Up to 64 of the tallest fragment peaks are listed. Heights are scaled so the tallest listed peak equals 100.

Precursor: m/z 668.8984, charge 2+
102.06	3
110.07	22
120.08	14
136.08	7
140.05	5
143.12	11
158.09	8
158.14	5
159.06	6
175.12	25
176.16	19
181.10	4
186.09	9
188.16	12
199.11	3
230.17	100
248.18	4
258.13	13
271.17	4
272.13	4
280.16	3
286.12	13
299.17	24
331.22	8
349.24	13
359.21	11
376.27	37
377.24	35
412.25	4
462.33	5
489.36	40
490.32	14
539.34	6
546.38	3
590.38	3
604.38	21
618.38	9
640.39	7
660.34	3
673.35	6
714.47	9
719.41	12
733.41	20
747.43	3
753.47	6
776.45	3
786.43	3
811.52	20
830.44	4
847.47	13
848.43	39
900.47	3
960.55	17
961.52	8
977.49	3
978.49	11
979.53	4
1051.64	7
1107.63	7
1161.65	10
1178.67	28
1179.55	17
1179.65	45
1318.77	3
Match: (tmt)-FLQDDLK(tmt)
Reliability: high
Modifications: a TMT 6/10/11-plex tag on the N-terminus and a TMT 6/10/11-plex tag on K7; Elemental formula: C56[13C]8H103N11[15N]2O17; Precursor error: +1.4 ppm; Share of listed intensity explained: 48%; Bond coverage: 6 of 6; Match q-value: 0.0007; Source protein: Dynein heavy chain 1, axonemal (NEMVEDRAFT_v1g60046, A7S0X9); Position in protein: 1709-1715; Measured neutral mass: 1335.782 Da; Order not shown by the fragments: none
What each peak is: 230.17 whole tag | 489.36 y2 | 848.43 b5 | 376.27 y1 | 377.24 b1 | 604.38 y3 | 733.41 b4 | 960.55 y6 | 120.08 imm. F | 490.32 b2 | 349.24 a1 | 847.47 y5 | 719.41 y4 | 618.38 b3 | 961.52 b6 | 462.33 a2 | 590.38 a3

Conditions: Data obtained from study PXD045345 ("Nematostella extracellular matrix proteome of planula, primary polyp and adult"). Material from Nematostella vectensis was analysed. Sample conditions: material: decellularized mesoglea (extracellular matrix). The protease used was trypsin. Data acquired on Q Exactive.